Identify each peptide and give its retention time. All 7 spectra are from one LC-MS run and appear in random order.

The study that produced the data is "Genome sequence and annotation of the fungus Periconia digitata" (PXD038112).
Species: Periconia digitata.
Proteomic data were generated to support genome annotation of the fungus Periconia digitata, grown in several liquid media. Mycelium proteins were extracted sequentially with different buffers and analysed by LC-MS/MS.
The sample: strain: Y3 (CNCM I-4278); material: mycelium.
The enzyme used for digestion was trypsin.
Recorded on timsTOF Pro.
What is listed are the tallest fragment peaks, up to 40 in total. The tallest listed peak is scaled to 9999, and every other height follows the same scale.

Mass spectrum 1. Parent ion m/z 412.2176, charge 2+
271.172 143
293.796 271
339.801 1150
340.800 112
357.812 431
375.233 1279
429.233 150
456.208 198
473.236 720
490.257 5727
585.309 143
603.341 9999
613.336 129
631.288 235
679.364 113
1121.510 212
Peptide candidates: {"GYLDSLR": "98%"}
Ion assignments: 271.172 y2-NH3, 375.233 y3, 429.233 int. LDSL, 473.236 y4-NH3, 490.257 y4, 603.341 y5
Elution time: 23.1 minutes

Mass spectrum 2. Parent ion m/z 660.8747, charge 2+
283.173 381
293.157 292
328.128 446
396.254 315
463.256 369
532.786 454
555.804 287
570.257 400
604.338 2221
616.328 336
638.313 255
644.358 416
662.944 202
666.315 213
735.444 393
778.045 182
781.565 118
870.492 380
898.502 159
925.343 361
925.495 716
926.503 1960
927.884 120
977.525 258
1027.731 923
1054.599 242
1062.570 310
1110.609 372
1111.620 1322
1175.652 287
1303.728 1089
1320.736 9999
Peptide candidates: {"LPGKPIEYYLK": "99%"}
Ion assignments: 396.254 b4, 463.256 y7++, 555.804 y9++, 604.338 y10++, 735.444 b7, 898.502 b8, 925.495 y7, 1110.609 y9
Elution time: 24.0 minutes

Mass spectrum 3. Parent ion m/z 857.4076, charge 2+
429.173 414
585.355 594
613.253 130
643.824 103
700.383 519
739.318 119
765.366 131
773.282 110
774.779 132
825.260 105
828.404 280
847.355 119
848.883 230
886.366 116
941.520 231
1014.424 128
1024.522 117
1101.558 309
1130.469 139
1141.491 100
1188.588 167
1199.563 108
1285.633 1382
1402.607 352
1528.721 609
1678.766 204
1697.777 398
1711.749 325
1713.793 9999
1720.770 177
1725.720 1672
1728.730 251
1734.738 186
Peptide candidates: {"ANQDPSC(+57.02)LQDPEVIK": "99%"}
Ion assignments: 429.173 b4, 585.355 y5, 613.253 b6, 700.383 y6, 773.282 b7, 848.883 precursor-NH3++, 886.366 b8, 941.520 y8, 1014.424 b9, 1101.558 y9, 1188.588 y10, 1285.633 y11, 1528.721 y13, 1713.793 precursor
Elution time: 22.4 minutes

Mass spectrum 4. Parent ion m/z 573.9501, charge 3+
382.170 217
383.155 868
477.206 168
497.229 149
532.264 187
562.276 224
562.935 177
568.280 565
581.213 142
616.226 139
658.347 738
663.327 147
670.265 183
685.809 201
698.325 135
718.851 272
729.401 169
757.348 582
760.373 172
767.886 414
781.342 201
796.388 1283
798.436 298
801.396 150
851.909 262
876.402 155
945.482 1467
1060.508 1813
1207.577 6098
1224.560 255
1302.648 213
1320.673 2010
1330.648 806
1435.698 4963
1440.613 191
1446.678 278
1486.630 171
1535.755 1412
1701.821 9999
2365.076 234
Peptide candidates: {"QGVDIFDMRPLDASR": "99%"}
Ion assignments: 382.170 b4-H2O, 383.155 b4-NH3, 568.280 precursor-NH3+++, 658.347 y6, 685.809 b12-NH3++, 757.348 b7-H2O, 767.886 y13++, 796.388 y14++, 945.482 y8, 1060.508 y9, 1207.577 y10, 1302.648 y11-H2O, 1320.673 y11, 1435.698 y12
Elution time: 33.8 minutes

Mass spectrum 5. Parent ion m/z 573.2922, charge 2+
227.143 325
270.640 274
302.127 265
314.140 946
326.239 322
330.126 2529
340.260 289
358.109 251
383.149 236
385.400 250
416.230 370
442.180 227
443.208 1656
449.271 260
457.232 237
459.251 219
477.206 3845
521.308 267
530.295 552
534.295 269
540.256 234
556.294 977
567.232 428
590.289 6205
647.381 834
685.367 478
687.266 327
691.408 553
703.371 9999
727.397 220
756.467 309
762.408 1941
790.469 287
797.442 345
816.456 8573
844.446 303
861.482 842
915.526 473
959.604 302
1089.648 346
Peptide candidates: {"DDVILLYSAH": "99%"}
Ion assignments: 314.140 y3, 326.239 int. VIL, 330.126 b3, 340.260 int. ILL, 443.208 b4, 477.206 y4, 556.294 b5, 590.289 y5, 685.367 y6-H2O, 703.371 y6, 816.456 y7, 915.526 y8
Elution time: 33.1 minutes

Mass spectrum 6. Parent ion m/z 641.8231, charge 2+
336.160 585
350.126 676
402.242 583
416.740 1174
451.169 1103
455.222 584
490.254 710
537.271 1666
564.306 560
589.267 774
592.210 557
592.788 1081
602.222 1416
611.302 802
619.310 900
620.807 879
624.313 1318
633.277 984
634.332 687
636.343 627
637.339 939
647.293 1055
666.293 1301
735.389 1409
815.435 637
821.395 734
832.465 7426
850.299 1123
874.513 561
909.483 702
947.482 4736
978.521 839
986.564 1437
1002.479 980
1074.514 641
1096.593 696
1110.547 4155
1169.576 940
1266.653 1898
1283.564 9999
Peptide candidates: {"TAYDPVVNTFR": "99%"}
Ion assignments: 336.160 b3, 416.740 y7++, 537.271 y4, 619.310 y5-NH3, 636.343 y5, 647.293 b6, 815.435 y7-NH3, 832.465 y7, 947.482 y8, 1110.547 y9
Elution time: 27.2 minutes

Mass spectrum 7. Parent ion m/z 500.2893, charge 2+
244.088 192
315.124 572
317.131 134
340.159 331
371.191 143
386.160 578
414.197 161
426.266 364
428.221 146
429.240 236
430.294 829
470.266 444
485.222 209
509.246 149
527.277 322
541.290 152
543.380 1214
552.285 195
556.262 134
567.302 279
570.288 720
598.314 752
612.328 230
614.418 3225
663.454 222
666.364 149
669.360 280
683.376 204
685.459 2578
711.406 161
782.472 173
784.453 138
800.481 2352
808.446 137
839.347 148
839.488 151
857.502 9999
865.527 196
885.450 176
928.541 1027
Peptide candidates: {"AAGDAAIVALK": "99%"}
Ion assignments: 315.124 b4, 371.191 int. DAAI, 386.160 b5, 430.294 y4, 543.380 y5, 552.285 b7-H2O, 570.288 b7, 614.418 y6, 669.360 b8, 685.459 y7, 782.472 y8-H2O, 800.481 y8, 839.488 y9-H2O, 857.502 y9, 928.541 y10
Elution time: 21.6 minutes